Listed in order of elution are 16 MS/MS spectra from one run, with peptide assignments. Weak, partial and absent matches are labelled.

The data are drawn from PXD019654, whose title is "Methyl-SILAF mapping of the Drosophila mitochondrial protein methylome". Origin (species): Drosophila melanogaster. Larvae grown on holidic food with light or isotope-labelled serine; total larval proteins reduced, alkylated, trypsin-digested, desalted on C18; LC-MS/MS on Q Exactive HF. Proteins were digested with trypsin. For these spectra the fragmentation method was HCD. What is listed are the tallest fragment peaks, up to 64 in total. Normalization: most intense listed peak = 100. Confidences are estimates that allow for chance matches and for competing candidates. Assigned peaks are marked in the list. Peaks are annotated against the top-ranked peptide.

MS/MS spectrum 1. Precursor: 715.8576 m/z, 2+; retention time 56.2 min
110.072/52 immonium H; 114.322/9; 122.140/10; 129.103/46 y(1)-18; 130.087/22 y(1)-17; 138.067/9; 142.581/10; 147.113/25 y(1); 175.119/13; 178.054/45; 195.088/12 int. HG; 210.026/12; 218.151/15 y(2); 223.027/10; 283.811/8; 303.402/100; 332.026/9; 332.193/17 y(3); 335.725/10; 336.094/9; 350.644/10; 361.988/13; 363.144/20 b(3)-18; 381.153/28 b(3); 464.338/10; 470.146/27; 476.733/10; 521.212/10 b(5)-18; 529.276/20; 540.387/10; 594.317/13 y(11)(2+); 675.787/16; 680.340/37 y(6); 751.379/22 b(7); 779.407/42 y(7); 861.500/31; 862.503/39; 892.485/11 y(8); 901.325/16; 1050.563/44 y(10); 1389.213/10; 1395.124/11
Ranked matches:
1. NEHGTIVGYQNAK | 99%
Calculated monoisotopic mass: 1429.6950 Da
Intensity explained: 47%
Order not shown by the fragments: N1-E2, G4-T5, G8-Q10

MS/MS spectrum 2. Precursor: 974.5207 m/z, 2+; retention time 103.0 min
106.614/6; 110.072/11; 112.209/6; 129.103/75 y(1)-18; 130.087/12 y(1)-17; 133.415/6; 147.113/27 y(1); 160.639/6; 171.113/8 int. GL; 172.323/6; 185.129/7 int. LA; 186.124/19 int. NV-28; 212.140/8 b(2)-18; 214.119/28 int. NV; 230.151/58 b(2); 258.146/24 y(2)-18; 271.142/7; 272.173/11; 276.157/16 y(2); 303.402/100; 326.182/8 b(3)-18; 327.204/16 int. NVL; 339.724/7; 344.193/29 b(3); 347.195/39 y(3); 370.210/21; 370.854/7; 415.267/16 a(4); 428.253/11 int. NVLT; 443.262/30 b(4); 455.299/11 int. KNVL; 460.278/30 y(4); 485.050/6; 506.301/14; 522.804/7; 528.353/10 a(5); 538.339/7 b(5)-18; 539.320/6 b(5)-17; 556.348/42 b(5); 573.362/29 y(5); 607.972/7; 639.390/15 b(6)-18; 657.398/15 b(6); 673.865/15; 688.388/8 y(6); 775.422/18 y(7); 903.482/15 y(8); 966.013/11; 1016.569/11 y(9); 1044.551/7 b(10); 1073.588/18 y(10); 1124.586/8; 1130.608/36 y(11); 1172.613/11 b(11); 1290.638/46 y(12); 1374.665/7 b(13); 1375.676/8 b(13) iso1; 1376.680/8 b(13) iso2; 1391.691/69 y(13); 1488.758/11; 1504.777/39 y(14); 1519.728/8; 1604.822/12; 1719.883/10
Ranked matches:
1. TKNVLTC[+57.0215]GGLQSDLLAEK selected as M+1 | 99%
Calculated monoisotopic mass: 1946.0143 Da
Intensity explained: 75%
Order not shown by the fragments: T1-K2

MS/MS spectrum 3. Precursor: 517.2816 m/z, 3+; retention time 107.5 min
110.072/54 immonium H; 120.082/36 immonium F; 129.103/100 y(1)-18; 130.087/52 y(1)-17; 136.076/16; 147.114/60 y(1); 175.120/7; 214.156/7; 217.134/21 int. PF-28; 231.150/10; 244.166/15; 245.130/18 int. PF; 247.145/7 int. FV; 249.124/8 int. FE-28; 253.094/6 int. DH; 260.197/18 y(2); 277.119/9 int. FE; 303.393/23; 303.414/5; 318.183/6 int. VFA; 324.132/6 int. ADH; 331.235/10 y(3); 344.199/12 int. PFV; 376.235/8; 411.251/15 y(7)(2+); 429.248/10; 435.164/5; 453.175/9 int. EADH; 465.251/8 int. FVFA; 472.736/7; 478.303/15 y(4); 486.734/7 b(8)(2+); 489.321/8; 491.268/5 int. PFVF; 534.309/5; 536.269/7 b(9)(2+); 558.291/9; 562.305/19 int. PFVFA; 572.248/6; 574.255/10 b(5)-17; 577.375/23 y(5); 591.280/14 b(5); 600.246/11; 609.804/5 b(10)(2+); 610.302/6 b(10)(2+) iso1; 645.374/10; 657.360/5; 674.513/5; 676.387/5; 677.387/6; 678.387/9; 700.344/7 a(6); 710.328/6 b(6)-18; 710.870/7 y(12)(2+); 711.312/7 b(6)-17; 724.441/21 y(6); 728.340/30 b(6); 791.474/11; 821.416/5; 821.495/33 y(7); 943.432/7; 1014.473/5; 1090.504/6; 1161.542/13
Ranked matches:
1. KFEADHPFVFAIK selected as M+1 | 99%
Calculated monoisotopic mass: 1547.8136 Da
Intensity explained: 74%
Order not shown by the fragments: F2-D5

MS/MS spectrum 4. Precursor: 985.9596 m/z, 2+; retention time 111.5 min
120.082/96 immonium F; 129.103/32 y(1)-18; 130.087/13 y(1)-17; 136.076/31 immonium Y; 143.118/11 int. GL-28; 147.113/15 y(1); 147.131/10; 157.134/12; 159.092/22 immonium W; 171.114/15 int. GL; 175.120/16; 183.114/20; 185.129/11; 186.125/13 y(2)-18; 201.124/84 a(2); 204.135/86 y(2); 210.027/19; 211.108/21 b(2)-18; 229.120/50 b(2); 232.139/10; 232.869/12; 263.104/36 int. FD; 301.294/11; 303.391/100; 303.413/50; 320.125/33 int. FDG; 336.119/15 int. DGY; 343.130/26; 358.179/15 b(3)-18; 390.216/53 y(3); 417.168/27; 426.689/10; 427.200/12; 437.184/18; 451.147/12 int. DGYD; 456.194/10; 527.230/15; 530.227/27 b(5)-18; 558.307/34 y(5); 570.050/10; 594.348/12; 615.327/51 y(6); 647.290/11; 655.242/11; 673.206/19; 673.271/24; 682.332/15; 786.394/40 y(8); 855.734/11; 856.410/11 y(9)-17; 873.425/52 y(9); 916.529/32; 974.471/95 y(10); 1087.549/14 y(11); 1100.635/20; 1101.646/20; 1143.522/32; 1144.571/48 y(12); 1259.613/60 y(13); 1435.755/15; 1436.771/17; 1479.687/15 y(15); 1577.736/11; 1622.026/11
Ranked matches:
1. EVFDGYDGLTSGNGPAWGK selected as M+1 | 99%
Calculated monoisotopic mass: 1968.8854 Da
Intensity explained: 62%
Order not shown by the fragments: E1-V2, F3-D4, G5-Y6, G12-N13, P15-A16

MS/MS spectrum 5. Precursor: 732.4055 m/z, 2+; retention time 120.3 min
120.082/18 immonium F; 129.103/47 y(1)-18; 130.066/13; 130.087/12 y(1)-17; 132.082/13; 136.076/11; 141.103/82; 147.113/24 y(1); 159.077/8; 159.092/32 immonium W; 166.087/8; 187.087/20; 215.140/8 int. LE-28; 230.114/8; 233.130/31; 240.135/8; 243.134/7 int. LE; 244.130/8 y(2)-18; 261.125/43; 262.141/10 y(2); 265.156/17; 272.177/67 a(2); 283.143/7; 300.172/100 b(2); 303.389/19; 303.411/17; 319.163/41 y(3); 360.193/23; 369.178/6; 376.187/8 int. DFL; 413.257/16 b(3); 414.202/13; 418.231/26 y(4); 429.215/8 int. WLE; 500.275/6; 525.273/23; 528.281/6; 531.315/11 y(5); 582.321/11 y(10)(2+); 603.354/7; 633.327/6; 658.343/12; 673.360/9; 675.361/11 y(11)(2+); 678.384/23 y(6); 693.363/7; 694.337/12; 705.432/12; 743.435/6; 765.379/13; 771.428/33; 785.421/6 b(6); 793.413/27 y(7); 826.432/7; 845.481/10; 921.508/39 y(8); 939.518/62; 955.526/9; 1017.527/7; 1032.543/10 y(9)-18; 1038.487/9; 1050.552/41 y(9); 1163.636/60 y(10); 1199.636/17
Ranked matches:
1. LWLEKDFLVGDK selected as M+1 | 99%
Calculated monoisotopic mass: 1461.7868 Da
Intensity explained: 52%
Order not shown by the fragments: none

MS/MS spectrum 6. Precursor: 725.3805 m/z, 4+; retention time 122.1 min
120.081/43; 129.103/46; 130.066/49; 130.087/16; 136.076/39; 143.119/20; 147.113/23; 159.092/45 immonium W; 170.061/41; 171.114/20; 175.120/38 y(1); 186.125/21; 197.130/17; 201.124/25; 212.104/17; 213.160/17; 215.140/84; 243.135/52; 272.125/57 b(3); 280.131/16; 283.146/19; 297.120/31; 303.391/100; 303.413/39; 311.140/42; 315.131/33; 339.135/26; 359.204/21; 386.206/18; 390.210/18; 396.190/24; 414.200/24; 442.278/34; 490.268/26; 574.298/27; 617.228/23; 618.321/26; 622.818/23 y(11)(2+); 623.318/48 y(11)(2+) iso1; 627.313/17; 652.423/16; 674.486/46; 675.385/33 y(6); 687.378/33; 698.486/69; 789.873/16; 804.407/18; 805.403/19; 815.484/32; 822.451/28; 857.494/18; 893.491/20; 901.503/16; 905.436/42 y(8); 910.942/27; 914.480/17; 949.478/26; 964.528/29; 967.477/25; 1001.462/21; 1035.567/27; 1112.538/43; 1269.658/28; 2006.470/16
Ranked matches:
1. GDVLSAWSGIRPLVSDPNKDDTQSLAR selected as M+1 | 60%

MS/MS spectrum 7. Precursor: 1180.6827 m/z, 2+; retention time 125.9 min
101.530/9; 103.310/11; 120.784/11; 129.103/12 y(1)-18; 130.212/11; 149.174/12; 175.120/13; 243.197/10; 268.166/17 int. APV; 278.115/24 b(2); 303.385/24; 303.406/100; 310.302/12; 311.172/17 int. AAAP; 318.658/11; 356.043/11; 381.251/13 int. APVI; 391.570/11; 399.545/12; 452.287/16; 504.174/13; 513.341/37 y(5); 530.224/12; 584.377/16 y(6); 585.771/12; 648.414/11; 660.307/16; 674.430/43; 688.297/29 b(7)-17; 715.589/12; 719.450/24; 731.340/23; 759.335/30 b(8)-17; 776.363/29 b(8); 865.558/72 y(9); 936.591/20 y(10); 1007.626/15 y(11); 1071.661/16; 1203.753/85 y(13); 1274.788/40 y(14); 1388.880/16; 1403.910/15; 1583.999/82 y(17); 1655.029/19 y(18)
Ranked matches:
1. NYN[+0.9840]GIAAAPVIAPVAAPLAAPVVAK selected as M+1 | 90%
Calculated monoisotopic mass: 2358.3311 Da
Intensity explained: 53%
Order not shown by the fragments: N1-Y2, N3-A7, P9-I11, P13-V14, P17-A19, P21-K25

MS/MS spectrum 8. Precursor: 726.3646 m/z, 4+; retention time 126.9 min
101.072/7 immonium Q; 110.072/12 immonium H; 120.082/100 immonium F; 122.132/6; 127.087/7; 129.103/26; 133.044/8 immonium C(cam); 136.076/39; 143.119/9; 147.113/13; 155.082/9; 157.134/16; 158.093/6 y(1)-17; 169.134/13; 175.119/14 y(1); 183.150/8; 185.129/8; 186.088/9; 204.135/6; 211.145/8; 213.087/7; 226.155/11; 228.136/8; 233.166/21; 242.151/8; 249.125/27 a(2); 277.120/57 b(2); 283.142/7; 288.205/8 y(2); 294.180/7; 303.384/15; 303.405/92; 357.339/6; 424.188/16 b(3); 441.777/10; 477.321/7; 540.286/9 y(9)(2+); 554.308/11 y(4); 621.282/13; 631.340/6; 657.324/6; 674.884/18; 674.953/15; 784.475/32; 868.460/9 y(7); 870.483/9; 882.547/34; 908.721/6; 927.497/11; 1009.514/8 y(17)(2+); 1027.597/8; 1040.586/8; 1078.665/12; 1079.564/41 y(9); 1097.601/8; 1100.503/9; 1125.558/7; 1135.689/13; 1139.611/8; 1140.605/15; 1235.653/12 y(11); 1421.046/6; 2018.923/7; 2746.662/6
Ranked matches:
1. FEFLNAC[+57.0215]FQELQHGVPNSQVHELR selected as M+3 | 85%
Calculated monoisotopic mass: 2898.3871 Da
Intensity explained: 35%
Order not shown by the fragments: F1-E2, L4-C7, F8-H13, G14-V15, P16-N17, S18-V20, H21-E22

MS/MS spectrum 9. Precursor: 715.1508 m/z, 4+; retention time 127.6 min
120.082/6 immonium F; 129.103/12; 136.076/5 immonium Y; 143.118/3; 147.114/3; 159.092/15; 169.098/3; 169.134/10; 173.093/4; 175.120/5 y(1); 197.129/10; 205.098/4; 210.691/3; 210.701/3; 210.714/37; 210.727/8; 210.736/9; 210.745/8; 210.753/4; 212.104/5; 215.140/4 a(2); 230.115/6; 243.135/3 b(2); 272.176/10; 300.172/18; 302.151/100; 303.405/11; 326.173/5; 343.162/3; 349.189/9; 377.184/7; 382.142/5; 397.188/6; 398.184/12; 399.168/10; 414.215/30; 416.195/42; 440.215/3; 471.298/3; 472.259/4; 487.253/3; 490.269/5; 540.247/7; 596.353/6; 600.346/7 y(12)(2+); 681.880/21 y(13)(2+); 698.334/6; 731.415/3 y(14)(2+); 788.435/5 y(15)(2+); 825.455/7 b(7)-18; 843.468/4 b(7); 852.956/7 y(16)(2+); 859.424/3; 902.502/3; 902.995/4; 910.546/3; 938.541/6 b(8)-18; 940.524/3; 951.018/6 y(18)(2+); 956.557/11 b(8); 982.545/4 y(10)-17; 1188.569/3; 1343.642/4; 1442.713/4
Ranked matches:
1. ELDKPFLLPVENVYSIPGRGTVVTGR selected as M+1 | 90%
Calculated monoisotopic mass: 2855.5545 Da
Intensity explained: 18%
Order not shown by the fragments: E1-L2, D3-L7, P9-V10, S15-G25

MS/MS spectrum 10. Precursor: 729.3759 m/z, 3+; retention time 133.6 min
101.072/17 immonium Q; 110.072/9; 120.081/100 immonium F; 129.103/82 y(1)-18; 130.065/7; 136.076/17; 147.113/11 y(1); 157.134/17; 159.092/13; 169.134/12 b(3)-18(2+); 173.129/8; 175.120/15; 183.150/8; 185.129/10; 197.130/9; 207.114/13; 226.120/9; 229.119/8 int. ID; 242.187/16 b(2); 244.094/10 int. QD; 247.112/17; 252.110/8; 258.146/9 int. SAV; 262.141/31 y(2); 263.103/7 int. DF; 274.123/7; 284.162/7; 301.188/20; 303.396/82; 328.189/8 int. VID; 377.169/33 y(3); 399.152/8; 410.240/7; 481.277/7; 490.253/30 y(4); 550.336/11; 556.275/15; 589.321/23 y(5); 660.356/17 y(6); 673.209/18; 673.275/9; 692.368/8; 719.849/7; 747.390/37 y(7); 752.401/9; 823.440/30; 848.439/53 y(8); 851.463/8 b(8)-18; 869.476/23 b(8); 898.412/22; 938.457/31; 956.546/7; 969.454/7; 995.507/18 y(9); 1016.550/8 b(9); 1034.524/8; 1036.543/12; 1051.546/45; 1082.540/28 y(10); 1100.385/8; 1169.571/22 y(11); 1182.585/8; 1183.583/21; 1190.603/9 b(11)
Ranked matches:
1. LKIGDVQDFSSFTSAVIDDK selected as M+1 | 99%
Calculated monoisotopic mass: 2184.0950 Da
Intensity explained: 52%
Order not shown by the fragments: L1-K2, I3-D8

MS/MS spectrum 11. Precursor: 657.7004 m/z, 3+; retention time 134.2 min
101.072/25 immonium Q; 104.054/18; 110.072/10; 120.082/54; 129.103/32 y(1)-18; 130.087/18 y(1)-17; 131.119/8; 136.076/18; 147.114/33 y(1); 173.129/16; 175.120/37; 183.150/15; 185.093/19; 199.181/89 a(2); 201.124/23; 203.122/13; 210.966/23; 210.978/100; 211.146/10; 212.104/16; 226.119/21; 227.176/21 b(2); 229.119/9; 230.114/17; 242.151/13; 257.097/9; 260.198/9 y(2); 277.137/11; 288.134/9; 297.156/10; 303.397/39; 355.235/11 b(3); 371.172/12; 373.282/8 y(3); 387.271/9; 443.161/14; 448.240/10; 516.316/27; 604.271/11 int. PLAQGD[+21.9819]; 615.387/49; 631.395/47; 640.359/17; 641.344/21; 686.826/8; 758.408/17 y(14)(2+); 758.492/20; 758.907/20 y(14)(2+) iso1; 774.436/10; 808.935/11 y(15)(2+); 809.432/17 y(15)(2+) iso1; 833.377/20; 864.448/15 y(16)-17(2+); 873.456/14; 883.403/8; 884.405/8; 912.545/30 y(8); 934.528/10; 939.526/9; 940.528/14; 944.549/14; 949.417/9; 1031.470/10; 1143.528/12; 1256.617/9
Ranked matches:
1. LLQTPLAQGDPELAELIK + a sodium ion in place of a proton (+21.982 Da) (site open) | 40%

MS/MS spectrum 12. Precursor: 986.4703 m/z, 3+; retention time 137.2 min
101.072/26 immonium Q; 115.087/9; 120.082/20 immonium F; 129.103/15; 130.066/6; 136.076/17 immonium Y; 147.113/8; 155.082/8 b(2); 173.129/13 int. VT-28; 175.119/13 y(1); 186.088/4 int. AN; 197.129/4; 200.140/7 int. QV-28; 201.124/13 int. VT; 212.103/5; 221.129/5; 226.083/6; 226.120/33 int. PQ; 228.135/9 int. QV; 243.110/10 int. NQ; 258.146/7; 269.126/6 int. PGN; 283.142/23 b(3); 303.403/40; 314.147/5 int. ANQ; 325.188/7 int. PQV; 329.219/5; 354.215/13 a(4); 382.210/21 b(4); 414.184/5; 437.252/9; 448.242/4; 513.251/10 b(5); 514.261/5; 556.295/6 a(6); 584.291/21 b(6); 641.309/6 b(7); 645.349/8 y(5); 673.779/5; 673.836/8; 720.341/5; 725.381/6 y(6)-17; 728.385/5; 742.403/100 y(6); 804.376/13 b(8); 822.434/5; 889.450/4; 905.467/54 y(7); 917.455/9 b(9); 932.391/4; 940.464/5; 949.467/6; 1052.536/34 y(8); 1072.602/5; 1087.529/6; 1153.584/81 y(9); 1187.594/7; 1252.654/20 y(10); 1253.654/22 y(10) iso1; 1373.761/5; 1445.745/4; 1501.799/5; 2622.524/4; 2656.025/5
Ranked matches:
1. GPQVMAGYLNN[+0.9840]DEANQVTFYPGNWLR selected as M+2 | 30%
2. GPQVMAGYLNNDEAN[+0.9840]QVTFYPGNWLR selected as M+2 | 25%
3. GPQVMAGYLN[+0.9840]NDEANQVTFYPGNWLR selected as M+2 | 25%
4. GPQVMAGYLNNDEANQ[+0.9840]VTFYPGNWLR selected as M+2 | 5%

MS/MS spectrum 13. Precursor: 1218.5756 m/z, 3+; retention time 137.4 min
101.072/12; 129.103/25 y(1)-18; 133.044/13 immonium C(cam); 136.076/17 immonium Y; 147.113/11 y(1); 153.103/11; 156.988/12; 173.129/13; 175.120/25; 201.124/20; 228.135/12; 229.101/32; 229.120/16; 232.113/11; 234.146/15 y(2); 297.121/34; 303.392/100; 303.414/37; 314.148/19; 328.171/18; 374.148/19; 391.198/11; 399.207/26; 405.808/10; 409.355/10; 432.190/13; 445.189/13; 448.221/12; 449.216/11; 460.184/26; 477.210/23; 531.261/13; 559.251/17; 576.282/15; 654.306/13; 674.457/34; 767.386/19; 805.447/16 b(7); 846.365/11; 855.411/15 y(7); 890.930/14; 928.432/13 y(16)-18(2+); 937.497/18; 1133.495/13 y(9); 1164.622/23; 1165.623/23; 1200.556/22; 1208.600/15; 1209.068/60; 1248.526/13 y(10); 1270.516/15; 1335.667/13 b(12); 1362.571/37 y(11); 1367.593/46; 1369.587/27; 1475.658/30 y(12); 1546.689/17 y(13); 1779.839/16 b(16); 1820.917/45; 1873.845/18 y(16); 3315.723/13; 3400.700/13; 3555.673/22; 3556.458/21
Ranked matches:
1. KFTISEVEC[+57.0215]LGAC[+57.0215]VNAPMVAINDDYYEDLTSK selected as M+1 | 90%
Calculated monoisotopic mass: 3651.6783 Da
Intensity explained: 21%
Order not shown by the fragments: K1-V7, E8-A12, C13-A16, P17-V19, D24-Y25, Y26-T30

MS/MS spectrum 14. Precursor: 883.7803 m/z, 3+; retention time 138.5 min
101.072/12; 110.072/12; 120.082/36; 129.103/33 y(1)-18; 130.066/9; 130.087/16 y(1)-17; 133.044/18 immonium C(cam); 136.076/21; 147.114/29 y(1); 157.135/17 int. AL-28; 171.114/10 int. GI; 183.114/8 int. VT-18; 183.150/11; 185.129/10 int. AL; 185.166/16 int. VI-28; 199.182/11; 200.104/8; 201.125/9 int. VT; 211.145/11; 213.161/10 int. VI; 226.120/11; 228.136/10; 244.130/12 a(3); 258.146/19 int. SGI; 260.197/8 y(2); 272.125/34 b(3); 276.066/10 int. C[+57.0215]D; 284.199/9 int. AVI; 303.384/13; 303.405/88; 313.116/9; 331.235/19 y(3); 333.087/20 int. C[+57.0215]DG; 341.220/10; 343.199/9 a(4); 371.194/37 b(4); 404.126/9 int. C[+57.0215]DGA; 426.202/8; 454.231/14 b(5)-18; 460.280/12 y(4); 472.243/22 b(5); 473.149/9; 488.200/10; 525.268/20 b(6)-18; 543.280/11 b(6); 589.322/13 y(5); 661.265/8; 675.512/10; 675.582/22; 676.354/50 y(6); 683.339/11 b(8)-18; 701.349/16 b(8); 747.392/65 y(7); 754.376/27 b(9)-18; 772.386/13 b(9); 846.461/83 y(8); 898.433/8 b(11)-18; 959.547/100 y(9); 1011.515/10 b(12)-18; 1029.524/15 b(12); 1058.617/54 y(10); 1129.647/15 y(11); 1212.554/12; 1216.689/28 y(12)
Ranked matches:
1. N[+0.9840]GVVTAGTASGIC[+57.0215]DGASAVIVASEEALK selected as M+1 | 90%
Calculated monoisotopic mass: 2647.3011 Da
Intensity explained: 73%
Order not shown by the fragments: N1-V3, G7-T8, S10-I12, C13-A16

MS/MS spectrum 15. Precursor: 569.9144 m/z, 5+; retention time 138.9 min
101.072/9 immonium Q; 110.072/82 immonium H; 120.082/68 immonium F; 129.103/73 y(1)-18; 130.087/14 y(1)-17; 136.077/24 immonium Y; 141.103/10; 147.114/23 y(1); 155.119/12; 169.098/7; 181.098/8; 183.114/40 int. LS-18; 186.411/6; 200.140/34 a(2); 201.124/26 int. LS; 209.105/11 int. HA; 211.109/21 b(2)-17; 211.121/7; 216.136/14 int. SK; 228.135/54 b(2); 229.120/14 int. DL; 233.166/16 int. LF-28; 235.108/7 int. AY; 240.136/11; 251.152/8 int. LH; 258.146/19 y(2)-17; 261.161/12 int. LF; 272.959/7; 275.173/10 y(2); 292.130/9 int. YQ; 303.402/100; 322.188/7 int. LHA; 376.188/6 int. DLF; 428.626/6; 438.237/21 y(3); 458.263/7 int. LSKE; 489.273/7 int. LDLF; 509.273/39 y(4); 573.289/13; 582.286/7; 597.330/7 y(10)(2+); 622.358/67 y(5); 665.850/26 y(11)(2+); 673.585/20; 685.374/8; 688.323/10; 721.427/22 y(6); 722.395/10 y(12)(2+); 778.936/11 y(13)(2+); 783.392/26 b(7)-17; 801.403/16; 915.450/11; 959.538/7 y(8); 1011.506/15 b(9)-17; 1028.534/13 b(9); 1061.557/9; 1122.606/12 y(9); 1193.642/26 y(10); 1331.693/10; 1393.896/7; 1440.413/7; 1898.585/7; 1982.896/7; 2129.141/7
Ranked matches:
1. LNLSKEDLDLFILHAYTHVLAYQK selected as M+1 | 98%
Calculated monoisotopic mass: 2843.5222 Da
Intensity explained: 75%
Order not shown by the fragments: L1-N2, L3-D9, L10-F11, T17-H18

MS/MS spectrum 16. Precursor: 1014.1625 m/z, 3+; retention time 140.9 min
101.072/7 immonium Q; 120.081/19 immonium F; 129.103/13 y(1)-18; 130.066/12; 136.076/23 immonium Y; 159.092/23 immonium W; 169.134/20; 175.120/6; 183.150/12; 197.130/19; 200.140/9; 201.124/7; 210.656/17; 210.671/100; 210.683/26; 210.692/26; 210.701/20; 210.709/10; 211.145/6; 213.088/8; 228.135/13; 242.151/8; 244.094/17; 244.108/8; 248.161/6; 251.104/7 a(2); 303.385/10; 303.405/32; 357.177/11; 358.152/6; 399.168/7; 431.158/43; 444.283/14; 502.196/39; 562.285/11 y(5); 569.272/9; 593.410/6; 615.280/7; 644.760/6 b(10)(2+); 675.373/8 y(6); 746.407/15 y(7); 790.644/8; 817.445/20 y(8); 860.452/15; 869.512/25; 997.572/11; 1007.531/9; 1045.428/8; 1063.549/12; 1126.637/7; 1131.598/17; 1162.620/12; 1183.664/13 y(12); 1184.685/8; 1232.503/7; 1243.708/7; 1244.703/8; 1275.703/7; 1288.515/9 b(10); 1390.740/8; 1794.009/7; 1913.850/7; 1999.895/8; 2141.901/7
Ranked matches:
1. DYFM[+15.9949]STHFWGPVANWGIPVAALADTQK selected as M+2 | 85%
Calculated monoisotopic mass: 3037.4433 Da
Intensity explained: 19%
Order not shown by the fragments: D1-G10, P11-W15, G16-V19, A23-K27